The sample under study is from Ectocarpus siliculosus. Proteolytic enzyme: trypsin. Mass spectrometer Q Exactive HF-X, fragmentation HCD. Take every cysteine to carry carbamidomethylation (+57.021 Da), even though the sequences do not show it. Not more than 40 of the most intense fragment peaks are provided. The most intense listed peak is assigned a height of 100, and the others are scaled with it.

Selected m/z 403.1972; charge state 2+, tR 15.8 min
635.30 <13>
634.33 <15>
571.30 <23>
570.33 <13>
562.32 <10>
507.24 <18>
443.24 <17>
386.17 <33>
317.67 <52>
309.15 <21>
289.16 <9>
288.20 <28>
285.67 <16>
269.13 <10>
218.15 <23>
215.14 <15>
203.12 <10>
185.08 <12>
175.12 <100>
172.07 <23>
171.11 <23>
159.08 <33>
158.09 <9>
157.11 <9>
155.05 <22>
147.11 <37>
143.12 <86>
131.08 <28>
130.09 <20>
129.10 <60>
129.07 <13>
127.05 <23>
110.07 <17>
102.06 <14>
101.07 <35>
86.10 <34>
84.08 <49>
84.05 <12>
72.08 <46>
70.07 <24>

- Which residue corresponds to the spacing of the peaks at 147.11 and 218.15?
  For a gap of 71.04, the match is alanine (A), with residue mass 71.04.

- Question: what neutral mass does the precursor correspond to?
  804.380 Da; that is (m/z − 1.00728) times 2.

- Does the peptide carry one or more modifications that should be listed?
  Yes. The peptide carries the following: oxidation on M4.

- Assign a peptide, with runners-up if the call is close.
  GNPM(+15.99)ATAK
Chance of being right: 99%
Competing matches: n/a

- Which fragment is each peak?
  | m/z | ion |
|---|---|
| 70.07 | imm(P) |
| 84.08 | imm(K-NH3) |
| 129.10 | y1-H2O |
| 130.09 | y1-NH3 |
| 147.11 | y1 |
| 155.05 | b2-NH3 |
| 172.07 | b2 |
| 218.15 | y2 |
| 269.13 | b3 |
| 285.67 | y6-CH4SO 2+ |
| 317.67 | y6 2+ |
| 570.33 | y6-CH4SO |
| 634.33 | y6 |

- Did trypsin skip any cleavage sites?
  Zero missed sites.

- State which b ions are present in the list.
  b2 and b3.

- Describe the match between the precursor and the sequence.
  Since the calculated m/z is 403.1973, the error works out to -0.2 ppm.

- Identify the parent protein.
  Cytochrome c peroxidase, mitochondrial (Esi_0009_0009, D8LTK5), residues 219 to 226.